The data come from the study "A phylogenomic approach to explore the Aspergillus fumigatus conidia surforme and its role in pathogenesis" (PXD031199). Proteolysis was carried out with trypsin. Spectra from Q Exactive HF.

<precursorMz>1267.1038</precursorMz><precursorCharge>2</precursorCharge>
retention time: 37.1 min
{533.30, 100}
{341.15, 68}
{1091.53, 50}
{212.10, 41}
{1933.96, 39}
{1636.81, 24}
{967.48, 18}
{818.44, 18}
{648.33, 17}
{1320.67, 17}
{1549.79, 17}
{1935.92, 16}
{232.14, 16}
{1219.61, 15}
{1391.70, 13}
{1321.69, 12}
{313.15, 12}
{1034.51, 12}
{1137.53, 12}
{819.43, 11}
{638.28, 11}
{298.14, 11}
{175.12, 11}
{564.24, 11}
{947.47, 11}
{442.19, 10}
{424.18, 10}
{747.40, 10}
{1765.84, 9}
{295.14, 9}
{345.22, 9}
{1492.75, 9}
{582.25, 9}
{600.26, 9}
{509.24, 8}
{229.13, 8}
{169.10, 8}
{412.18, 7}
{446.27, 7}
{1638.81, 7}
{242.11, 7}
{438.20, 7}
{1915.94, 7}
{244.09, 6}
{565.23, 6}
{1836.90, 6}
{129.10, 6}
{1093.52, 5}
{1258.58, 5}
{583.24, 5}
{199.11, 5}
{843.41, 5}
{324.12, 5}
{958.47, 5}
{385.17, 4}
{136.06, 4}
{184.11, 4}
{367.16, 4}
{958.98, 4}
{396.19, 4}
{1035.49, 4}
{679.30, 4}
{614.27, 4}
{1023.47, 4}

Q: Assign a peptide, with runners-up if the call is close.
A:
1. ASTPNEPAESGTATKGSEAVDSTLGR [confident, 99%]

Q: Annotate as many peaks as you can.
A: {"175.12": "y1", "232.14": "y2", "345.22": "y3", "446.27": "y4", "533.30": "y5", "648.33": "y6", "747.40": "y7", "818.44": "y8", "947.47": "y9", "1034.51": "y10", "1091.53": "y11", "1219.61": "y12", "1320.67": "y13", "1391.70": "y14", "1492.75": "y15", "1549.79": "y16", "1636.81": "y17", "1765.84": "y18", "1836.90": "y19", "1933.96": "y20", "967.48": "y20²⁺", "1137.53": "y23²⁺", "600.26": "b6", "1915.94": "y20-H2O", "958.47": "y20-H2O²⁺", "1023.47": "y21-NH3²⁺", "242.11": "b3-H2O", "582.25": "b6-H2O", "583.24": "b6-NH3", "679.30": "b7-H2O", "1258.58": "parent-NH3²⁺", "169.10": "internal PA", "184.11": "internal PN-CO", "199.11": "internal TP", "212.10": "internal PN", "244.09": "internal NE", "295.14": "internal TPN-H2O", "298.14": "internal EPA", "313.15": "internal TPN", "341.15": "internal PNE", "385.17": "internal PAES", "412.18": "internal NEPA", "438.20": "internal PNEP", "442.19": "internal TPNE", "509.24": "internal PNEPA", "638.28": "internal PNEPAE"}

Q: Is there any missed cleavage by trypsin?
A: Missed cleavage count: 1; located after K15.